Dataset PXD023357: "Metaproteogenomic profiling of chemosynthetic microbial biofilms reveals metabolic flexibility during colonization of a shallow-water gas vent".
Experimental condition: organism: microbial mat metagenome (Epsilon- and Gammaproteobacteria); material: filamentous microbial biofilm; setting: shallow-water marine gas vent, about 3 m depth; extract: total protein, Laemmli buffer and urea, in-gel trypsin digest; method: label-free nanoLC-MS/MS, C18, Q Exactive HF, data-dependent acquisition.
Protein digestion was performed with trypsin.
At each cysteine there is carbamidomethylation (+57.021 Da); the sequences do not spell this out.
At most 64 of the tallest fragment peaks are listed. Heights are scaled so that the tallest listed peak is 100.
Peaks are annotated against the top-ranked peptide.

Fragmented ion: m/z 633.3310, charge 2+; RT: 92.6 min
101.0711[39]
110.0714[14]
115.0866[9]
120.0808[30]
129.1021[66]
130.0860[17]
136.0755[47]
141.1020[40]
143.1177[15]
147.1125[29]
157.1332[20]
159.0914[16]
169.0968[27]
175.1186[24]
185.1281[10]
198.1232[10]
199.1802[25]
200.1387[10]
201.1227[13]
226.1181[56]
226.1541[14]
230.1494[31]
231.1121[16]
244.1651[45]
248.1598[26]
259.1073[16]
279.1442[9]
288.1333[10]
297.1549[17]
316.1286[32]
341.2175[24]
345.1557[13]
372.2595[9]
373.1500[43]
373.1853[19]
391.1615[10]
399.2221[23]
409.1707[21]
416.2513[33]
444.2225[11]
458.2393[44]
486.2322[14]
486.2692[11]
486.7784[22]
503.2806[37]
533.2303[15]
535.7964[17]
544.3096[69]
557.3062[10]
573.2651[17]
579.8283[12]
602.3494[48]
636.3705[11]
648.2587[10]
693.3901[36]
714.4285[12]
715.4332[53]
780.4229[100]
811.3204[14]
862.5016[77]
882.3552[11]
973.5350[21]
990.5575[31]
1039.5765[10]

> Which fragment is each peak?
780.4229 → y7
129.1021 → y1-H2O
136.0755 → imm Y
244.1651 → y2
458.2393 → a5
373.1500 → b4
101.0711 → imm Q
693.3901 → y6
316.1286 → b3
120.0808 → imm F
147.1125 → y1
409.1707 → internal SGYT
573.2651 → b6
130.0860 → y1-NH3
259.1073 → b2
231.1121 → a2
486.2322 → b5
226.1541 → y2-H2O
345.1557 → a4
636.3705 → y5
288.1333 → a3
372.2595 → y3

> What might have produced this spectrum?
[-17.0265]-QFGGLSGYTKPK
Estimated probability: 0.98

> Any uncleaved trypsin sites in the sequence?
No missed sites.

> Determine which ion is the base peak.
Identity of m/z 780.4229: y7 - the last 7 residues (SGYTKPK), charge 1+.

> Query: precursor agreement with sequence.
theoretical_mz=633.3299; error=+1.8 ppm.